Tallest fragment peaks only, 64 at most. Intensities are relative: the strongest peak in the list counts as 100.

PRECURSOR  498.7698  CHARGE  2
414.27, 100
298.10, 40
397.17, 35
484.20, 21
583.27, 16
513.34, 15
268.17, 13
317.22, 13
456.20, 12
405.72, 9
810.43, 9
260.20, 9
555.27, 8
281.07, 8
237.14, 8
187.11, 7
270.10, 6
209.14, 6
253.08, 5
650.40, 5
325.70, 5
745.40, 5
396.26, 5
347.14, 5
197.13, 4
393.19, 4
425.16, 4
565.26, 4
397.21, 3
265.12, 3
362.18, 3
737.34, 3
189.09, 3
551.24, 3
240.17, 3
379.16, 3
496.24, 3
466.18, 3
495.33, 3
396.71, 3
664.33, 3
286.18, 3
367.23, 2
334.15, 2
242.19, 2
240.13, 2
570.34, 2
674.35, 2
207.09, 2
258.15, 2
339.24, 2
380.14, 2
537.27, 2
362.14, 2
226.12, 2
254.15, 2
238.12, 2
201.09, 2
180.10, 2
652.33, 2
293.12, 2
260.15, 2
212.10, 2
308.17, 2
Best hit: SVC(cam)HVPGLK
Reliability: 0.99
Mods: carbamidomethylation on C3; Formula: C43H73N13O12S; Calculated mass: 995.5222 Da; Precursor mass error: +2.8 ppm; Share of listed intensity explained: 80%; Backbone bonds with an ion: 6 of 8; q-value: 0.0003; Protein match: E3 ubiquitin-protein ligase TRIM21 (TRIM21, P19474); Residues: 271-279; Measured neutral mass: 995.525 Da; Order taken from the database: S1-V2, L8-K9
Peak annotations:
- 187.11: b2
- 197.13: internal VP
- 209.14: internal HV-CO
- 237.14: internal HV
- 242.19: y2-H2O
- 254.15: internal VPG
- 260.20: y2
- 268.17: internal PGL
- 270.10: internal C(cam)H-CO
- 298.10: internal C(cam)H
- 317.22: y3
- 325.70: y6++
- 347.14: b3
- 367.23: internal VPGL
- 396.26: y4-H2O
- 397.17: internal VC(cam)H
- 405.72: y7++
- 414.27: y4
- 456.20: a4
- 466.18: b4-H2O
- 484.20: b4
- 496.24: internal VC(cam)HV
- 513.34: y5
- 555.27: a5
- 565.26: b5-H2O
- 583.27: b5
- 650.40: y6
- 737.34: b7
- 810.43: y7

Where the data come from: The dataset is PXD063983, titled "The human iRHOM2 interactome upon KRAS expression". The sample under study is from Homo sapiens. Experimental condition: material: cells (anti-HA immunoprecipitate); genotype: empty vector; treatment: KRAS G12V expression; medium: DMEM high glucose with 10% FBS; extract: anti-HA pull-down, on-bead tryptic digest. Peptides were produced with trypsin as the protease. Instrument: Q Exactive (fragmentation by HCD).